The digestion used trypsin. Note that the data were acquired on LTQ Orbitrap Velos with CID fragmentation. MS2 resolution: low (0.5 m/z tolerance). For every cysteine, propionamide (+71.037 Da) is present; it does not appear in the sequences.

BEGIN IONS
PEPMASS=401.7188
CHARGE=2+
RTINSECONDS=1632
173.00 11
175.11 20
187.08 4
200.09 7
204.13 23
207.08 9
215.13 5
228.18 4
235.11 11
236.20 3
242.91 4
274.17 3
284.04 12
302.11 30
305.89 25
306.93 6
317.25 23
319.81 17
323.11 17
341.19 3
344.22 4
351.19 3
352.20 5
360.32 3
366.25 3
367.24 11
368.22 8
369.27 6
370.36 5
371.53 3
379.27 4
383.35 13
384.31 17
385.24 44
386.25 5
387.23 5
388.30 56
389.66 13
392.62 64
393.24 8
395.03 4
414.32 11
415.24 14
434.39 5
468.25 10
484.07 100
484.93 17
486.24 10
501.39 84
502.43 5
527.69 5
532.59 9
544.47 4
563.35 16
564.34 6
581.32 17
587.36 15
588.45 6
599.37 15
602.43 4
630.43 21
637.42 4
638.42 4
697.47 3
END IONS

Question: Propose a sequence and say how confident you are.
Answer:
1. DGELALGK (prob. 99%)

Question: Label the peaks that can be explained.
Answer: 173.00 -> b(2); 204.13 -> y(2); 274.17 -> a(3); 284.04 -> b(3)-H2O; 302.11 -> b(3); 317.25 -> y(3); 388.30 -> y(4); 392.62 -> parent-H2O²⁺; 415.24 -> b(4); 468.25 -> b(5)-H2O; 486.24 -> b(5); 501.39 -> y(5); 502.43 -> y(5) 13C; 581.32 -> b(6)-H2O; 599.37 -> b(6); 630.43 -> y(6); 638.42 -> b(7)-H2O

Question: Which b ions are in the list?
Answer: b2, b3, b4, b5 and b6.

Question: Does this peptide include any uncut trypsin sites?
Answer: Missed cleavages: none.

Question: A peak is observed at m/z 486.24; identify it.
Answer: m/z 486.24 = b(5); the first 5 residues (DGELA), charge 1+.

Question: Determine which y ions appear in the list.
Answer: y2, y3, y4, y5 and y6.